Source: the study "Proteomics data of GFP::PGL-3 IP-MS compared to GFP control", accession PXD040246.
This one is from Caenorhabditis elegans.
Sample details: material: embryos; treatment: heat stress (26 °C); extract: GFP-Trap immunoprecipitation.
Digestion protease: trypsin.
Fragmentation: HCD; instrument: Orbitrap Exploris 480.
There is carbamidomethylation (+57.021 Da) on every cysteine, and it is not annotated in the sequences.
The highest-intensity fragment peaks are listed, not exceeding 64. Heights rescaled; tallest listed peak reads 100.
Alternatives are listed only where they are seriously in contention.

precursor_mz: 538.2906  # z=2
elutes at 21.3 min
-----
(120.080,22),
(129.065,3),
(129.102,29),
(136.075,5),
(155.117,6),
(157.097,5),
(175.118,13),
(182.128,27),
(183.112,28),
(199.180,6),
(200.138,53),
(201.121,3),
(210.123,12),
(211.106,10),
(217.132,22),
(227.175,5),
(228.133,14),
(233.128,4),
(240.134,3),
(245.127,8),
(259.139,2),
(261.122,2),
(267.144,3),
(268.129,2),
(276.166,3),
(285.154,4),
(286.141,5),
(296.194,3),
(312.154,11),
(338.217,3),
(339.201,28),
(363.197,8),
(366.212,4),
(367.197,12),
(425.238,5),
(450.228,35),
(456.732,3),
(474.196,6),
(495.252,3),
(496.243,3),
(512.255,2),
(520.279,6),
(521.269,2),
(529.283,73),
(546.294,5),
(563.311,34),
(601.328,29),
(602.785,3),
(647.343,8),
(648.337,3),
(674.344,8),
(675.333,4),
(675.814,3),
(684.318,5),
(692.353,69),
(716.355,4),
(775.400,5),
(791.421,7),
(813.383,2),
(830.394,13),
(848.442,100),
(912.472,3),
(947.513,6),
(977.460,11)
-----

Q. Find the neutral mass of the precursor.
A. By the relation M = (m/z − 1.00728) × 2, M is 1074.567 Da.

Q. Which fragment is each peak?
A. 129.10: VG-CO internal; 157.10: VG internal; 175.12: y1; 183.11: IS-H2O internal; 200.14: a2; 201.12: IS internal; 210.12: b2-H2O; 211.11: b2-NH3; 228.13: b2; 259.14: y2-NH3; 267.14: b3-H2O; 268.13: b3-NH3; 276.17: y2; 285.15: b3; 363.20: y3; 366.21: b4-H2O; 367.20: b4-NH3; 450.23: y4; 495.25: b5-H2O; 529.28: precursor-H2O++; 563.31: y5; 674.34: y6-H2O; 675.33: y6-NH3; 692.35: y6; 791.42: y7; 848.44: y8; 947.51: y9

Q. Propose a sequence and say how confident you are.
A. QVGVEISSTR
Confidence: 0.99

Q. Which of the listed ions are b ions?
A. b2 and b3.